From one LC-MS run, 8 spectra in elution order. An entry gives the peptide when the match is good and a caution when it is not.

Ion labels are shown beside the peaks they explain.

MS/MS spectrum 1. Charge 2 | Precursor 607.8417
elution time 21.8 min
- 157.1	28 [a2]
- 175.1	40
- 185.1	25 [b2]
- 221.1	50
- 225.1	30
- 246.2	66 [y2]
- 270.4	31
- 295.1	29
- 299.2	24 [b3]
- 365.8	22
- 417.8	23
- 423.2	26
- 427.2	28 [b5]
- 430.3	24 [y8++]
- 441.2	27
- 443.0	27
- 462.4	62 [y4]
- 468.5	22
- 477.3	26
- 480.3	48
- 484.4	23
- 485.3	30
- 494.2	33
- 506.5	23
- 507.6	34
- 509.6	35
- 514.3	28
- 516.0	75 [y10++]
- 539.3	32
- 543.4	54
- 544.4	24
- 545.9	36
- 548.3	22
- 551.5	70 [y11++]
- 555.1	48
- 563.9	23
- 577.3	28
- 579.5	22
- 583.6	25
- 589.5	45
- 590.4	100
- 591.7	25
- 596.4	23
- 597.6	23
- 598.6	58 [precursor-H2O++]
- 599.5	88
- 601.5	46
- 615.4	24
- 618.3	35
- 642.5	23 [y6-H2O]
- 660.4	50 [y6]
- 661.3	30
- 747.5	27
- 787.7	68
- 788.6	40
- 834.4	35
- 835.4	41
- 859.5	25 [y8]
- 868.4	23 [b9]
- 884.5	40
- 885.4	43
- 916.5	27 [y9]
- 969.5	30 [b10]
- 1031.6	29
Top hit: LANGAKPTDTVK
Certainty: secure
Elemental formula: C52H91N15O18
Error: +1.8 ppm
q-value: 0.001
Cleavage: one end was not made by the enzyme
Order not fixed by the main ion series: P7-T8, V11-K12

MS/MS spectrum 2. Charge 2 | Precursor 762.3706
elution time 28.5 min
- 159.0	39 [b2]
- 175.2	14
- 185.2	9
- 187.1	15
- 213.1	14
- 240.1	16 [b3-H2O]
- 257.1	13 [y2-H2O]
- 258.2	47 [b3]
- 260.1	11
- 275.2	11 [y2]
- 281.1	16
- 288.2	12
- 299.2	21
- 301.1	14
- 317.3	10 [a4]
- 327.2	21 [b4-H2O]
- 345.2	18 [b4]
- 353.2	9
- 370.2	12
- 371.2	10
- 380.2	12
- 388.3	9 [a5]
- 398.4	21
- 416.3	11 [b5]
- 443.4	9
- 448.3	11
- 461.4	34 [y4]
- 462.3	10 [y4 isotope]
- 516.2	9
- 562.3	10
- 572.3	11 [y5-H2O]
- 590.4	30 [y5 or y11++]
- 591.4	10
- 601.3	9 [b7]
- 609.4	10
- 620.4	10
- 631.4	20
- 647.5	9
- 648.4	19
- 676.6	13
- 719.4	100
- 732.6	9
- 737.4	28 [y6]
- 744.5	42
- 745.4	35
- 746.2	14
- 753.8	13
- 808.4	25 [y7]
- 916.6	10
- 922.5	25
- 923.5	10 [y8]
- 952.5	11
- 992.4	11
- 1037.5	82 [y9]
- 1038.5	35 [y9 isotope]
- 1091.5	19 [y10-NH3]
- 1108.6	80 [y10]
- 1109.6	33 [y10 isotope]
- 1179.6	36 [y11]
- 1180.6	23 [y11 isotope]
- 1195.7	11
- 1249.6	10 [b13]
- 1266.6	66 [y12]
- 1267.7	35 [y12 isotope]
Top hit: SAVSAANN(deam)AFESVQK
Certainty: probable
Also possible: SAVSAAN(deam)NAFESVQK - outside chance
The doubt is over which residue is modified.
Elemental formula: C64H102N18O25
Error: +0.2 ppm
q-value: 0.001
Order not fixed by the main ion series: S1-A2, F10-E11, S12-V13, Q14-K15

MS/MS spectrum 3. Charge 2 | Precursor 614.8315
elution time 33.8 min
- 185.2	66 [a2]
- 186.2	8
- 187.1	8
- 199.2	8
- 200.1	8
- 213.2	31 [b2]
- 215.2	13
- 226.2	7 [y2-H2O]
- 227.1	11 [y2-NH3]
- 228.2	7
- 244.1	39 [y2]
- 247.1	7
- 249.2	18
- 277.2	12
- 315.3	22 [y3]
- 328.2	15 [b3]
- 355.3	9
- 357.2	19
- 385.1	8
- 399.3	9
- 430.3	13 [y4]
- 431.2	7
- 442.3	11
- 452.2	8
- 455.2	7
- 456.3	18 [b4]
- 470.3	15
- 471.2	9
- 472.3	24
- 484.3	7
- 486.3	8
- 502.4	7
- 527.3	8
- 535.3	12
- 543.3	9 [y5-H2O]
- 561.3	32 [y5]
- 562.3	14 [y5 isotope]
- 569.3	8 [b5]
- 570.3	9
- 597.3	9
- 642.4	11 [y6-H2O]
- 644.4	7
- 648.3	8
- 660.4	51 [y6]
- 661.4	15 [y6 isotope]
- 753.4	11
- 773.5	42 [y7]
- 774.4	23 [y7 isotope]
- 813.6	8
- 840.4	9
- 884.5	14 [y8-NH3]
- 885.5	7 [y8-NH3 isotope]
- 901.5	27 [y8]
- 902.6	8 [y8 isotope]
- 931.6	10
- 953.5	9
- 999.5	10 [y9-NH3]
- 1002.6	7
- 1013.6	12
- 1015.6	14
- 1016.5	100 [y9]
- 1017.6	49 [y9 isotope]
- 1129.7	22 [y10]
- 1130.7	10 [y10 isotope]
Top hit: VLN(deam)QLVMDAPK
Certainty: probable
Elemental formula: C54H93N13O17S
Error: -4.0 ppm
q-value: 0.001
Order not fixed by the main ion series: P10-K11

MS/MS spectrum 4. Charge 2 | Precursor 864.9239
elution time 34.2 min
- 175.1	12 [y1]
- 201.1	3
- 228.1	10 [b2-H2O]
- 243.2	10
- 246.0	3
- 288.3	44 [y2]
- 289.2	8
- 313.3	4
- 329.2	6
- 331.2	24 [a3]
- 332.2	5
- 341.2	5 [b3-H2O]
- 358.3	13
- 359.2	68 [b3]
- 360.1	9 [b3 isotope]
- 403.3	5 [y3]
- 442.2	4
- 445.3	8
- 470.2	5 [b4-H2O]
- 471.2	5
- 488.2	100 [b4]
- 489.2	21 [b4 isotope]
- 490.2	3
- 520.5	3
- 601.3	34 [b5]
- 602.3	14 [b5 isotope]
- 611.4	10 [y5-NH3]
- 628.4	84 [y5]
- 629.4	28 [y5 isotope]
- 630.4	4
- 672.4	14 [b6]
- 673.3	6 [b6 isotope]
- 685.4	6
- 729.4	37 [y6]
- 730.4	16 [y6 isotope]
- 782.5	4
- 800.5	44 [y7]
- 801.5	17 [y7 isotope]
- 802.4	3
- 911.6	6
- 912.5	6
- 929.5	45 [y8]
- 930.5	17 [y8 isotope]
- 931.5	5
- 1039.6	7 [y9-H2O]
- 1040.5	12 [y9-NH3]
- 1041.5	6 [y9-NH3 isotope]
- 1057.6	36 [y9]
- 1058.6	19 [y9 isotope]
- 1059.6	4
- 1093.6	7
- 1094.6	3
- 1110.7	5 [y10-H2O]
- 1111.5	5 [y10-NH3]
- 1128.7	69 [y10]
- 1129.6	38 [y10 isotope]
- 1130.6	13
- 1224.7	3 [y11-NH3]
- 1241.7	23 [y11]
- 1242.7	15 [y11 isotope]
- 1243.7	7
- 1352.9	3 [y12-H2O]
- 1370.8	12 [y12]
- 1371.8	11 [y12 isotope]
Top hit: (carb)-SDIEIAQEATPQDIR
Certainty: probable
Elemental formula: C71H117N21O29
Error: +0.4 ppm
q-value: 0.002
Order not fixed by the main ion series: S1-I3, P11-Q12

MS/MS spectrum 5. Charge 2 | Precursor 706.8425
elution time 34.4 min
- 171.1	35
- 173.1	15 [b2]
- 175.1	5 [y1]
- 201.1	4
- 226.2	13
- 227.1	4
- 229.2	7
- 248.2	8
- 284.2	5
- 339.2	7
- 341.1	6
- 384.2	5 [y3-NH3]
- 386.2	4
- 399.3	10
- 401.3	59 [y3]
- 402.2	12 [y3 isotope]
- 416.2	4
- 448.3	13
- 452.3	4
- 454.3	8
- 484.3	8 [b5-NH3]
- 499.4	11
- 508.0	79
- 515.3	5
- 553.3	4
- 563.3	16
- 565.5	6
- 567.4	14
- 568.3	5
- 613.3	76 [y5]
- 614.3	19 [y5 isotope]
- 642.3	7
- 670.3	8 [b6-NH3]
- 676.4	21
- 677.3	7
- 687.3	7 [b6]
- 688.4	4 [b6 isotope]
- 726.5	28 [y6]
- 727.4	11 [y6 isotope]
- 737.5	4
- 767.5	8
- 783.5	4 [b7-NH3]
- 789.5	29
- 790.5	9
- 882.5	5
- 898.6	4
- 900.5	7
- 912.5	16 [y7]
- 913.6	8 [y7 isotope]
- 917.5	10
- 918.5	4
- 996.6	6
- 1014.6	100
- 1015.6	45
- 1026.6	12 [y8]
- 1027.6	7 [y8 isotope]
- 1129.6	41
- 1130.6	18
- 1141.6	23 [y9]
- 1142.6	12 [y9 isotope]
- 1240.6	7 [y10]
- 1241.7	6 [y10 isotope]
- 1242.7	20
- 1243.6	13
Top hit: TAVDNWIPDPER
Certainty: secure
Elemental formula: C62H93N17O21
Error: -1.9 ppm
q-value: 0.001
Cleavage: one end was not made by the enzyme
Order not fixed by the main ion series: T1-A2, P8-D9, P10-E11

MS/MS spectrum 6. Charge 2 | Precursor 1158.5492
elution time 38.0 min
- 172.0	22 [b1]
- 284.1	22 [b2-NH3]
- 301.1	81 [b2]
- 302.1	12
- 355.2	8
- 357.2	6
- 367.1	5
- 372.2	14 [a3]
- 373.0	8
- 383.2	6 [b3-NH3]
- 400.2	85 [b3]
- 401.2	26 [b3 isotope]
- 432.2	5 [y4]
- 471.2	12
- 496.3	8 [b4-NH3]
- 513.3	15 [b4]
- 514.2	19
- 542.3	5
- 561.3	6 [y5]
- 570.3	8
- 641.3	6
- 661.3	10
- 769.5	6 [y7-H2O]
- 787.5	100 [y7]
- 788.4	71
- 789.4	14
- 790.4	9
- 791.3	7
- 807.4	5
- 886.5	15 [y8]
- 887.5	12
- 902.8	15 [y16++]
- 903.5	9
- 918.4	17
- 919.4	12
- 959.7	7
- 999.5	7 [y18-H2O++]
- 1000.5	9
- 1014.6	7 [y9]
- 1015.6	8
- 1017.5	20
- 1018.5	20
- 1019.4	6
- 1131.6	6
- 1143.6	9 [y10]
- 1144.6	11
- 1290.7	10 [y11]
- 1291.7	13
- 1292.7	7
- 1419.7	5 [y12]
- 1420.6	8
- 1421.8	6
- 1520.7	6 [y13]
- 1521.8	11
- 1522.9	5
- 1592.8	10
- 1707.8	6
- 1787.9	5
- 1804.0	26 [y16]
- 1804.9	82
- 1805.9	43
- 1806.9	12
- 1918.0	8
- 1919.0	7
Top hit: (carb)-QEVLPDATEFEQVPEEDVAK
Certainty: probable
Elemental formula: C100H154N24O39
Error: +1.4 ppm
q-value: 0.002
Order not fixed by the main ion series: P5-A7, P14-E15, D17-K20

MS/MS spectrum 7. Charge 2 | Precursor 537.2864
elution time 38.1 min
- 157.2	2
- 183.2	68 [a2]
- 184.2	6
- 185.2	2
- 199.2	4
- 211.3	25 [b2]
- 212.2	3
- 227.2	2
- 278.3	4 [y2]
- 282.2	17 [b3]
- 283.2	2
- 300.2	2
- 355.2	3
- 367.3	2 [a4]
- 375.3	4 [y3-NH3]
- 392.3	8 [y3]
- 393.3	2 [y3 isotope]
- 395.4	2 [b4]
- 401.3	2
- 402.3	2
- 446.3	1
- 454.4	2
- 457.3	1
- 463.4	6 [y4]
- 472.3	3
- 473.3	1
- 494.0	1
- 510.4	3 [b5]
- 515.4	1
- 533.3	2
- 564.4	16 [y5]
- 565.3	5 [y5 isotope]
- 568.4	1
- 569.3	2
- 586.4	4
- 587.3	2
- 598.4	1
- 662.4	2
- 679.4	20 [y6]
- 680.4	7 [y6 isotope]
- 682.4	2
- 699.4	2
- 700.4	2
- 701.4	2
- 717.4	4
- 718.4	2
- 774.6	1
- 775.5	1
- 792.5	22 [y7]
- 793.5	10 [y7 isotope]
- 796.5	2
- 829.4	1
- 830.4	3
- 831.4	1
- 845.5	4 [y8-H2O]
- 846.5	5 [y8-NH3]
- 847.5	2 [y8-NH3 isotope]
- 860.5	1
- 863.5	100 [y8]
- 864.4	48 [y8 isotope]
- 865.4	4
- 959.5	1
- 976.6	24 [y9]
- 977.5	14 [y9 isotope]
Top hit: PIALDTANMK
Certainty: secure
Elemental formula: C46H80N12O15S
Error: -0.4 ppm
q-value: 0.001
Cleavage: one end was not made by the enzyme
Order not fixed by the main ion series: M9-K10

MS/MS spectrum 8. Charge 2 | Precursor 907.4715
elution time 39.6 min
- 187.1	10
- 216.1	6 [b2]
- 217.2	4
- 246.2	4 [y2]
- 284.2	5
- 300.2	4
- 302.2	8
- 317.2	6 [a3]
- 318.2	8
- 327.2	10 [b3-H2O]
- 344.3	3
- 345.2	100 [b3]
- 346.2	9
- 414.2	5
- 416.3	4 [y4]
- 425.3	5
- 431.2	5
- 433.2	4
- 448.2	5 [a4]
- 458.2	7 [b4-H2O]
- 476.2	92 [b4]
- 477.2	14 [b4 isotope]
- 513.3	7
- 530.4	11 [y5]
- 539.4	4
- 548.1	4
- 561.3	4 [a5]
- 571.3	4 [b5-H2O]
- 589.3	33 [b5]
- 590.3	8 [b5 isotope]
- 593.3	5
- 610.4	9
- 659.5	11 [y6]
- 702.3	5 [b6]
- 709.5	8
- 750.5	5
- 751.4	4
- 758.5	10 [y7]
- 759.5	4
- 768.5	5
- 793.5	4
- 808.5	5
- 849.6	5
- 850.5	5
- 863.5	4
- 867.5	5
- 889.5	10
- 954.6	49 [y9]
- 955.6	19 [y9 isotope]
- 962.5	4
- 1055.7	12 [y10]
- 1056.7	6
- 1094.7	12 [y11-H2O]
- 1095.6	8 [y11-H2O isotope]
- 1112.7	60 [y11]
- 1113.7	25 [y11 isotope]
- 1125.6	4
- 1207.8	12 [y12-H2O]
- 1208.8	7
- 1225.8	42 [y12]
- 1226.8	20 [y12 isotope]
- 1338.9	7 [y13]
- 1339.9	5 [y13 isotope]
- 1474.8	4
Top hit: (carb)-DGEMIIGTPVVENAVVK
Certainty: favoured
Also possible: (carb)-DGEMIIGTPVVENVAVK - outside chance
Two adjacent residues could be the other way round.

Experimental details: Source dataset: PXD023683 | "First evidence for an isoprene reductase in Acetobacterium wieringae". Pooled cell aggregates bead-beaten, 30 kDa filter washed, FASP with DTT/iodoacetamide and trypsin; nanoLC C18 30 min gradient, Orbitrap Fusion Lumos positive ESI data-dependent acquisition, label-free. Conditions of this sample: organism: enrichment culture (Acetobacterium wieringae and Comamonas sp.); material: cells; medium: H2/bicarbonate minimal medium; treatment: no isoprene; time: 10 days. The proteins underwent trypsin digestion. The spectra come from Orbitrap Fusion Lumos, and fragmentation was by HCD. MS2 resolution: low (0.5 m/z tolerance).